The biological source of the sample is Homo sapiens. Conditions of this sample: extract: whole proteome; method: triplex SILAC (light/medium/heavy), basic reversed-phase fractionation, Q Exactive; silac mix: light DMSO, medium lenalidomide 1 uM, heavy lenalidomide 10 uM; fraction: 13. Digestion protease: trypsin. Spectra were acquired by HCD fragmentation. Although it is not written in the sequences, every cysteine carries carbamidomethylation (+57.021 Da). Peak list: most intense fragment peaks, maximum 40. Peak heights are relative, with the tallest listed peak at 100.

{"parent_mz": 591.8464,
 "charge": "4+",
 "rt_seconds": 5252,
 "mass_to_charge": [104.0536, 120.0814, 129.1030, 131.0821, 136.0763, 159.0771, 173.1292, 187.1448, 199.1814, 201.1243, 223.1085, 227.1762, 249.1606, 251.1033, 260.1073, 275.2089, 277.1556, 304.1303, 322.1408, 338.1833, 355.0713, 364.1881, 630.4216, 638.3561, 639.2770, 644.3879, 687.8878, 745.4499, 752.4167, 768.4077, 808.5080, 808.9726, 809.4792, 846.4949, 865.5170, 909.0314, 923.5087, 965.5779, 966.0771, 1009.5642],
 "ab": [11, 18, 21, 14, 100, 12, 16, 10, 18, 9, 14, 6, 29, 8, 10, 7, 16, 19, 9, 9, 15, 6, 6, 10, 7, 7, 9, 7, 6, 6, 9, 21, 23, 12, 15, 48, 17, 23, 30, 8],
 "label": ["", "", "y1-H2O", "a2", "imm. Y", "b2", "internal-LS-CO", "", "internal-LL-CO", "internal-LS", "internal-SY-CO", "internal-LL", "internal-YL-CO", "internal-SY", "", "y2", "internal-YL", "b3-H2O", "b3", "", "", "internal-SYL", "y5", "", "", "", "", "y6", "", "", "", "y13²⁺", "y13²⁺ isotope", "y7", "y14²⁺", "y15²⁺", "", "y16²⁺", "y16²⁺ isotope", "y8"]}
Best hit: ASYLLSLLRPQIYTDLELKK (prob. 99%)
Modifications: none; Chemical formula: C110H182N26O31; Backbone bonds with an ion: 11 of 19; Source protein: Pyridine nucleotide-disulfide oxidoreductase domain-containing protein 2 (PYROXD2, Q8N2H3); Position in protein: 87-106; Precursor neutral mass: 2363.356 Da